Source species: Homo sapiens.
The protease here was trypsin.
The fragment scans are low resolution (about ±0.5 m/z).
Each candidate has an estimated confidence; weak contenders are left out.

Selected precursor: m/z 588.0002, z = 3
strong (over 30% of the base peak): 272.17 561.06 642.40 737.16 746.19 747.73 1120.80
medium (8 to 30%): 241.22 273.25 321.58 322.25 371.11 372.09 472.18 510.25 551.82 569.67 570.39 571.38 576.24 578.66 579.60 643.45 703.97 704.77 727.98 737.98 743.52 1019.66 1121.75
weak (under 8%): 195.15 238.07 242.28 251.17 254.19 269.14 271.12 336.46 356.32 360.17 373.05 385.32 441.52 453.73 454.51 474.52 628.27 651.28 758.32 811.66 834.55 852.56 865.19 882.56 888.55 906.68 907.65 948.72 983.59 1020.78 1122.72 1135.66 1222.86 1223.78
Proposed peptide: (+42.01)-LLSPRPSLLTPTGDPR
P(correct): 0.85
Also possible: anything else - 0.15
Mods: acetylation on the N-terminus
Formula: C78H132N22O24
Mass error: +0.2 ppm
Intensity explained: 69%
Backbone bonds with an ion: 6 of 15
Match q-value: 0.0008
From protein: Nuclear receptor corepressor 2 (NCOR2, Q9Y618)
Position in protein: 937-952
Identified fragments:
737.16 b14-H2O(2+)
561.06 b10(2+)
272.17 y2
642.40 y6
747.73 y14(2+)
746.19 b14(2+)
1120.80 b10
643.45 y6+i
1121.75 b10+i
1019.66 b9
703.97 y13(2+)
510.25 b9(2+)
551.82 b10-H2O(2+)
321.58 y6(2+)
743.52 y7
241.22 a2
1020.78 b9+i
356.32 b3
906.68 b8
251.17 b2-H2O
269.14 b2
254.19 y2-H2O
907.65 b8+i
1135.66 y11-H2O
888.55 b8-H2O